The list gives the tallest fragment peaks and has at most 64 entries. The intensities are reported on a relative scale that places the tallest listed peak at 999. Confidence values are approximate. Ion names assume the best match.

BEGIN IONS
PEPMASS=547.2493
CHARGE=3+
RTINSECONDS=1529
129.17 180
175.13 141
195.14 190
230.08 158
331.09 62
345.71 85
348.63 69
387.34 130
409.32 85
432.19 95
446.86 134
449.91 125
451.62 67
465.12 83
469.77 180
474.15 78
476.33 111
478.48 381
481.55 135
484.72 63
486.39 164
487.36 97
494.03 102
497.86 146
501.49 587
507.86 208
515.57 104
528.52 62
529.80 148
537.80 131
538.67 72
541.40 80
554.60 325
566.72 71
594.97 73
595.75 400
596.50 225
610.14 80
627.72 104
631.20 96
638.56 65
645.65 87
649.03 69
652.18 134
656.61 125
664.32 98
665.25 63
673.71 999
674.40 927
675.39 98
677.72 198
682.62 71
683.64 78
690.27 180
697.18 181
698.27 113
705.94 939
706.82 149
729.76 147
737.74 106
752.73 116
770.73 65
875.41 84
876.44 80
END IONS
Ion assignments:
175.13,y1
331.09,y2
432.19,y3
690.27,y5
345.71,y5++
446.86,y7++
554.60,y9++
627.72,y10++
677.72,y11++
705.94,y12++
230.08,b2
409.32,b8-H2O++
595.75,b11-H2O++
541.40,precursor-H2O+++
Putative peptide: TQGVM[+15.9949]NTSDEETRR
Conf.: almost certain
PTMs: oxidation on M5
Elemental formula: C62H106N22O28S
Monoisotopic mass: 1638.7268 Da
Precursor mass error: -0.4 ppm
Bonds covered: 9 of 13
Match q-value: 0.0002
Observed mass: 1638.726 Da
Residues whose order the peaks leave open: T1-Q2, N6-T7, S8-D9

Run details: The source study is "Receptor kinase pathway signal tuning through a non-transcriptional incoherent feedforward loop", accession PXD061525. Taxon: Arabidopsis thaliana. Conditions of this sample: treatment: CLE45 peptide; material: roots; dose: 20 nM; time: 3 h treatment; extract: anti-GFP immunoprecipitate, gel lane 15-250 kDa. The peptides result from digestion with trypsin. These spectra were measured on Orbitrap Fusion. Fragment masses are of low resolution, good to about 0.5 m/z.